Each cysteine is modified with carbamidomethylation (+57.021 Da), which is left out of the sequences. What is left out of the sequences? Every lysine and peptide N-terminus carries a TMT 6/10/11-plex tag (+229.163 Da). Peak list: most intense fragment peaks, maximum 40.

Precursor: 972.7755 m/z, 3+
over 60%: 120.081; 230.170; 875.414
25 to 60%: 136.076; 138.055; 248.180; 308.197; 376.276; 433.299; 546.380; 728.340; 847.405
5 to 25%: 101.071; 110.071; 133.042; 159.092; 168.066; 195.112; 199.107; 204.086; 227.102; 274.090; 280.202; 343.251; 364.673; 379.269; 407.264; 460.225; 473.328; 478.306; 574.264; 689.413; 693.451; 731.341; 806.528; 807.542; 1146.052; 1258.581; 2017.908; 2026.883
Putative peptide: not identified

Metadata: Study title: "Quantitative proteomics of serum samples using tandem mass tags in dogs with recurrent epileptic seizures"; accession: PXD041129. Sample source (organism): Canis lupus. Sample details: material: serum. Proteins were proteolysed with trypsin. The instrument in this experiment was Q Exactive.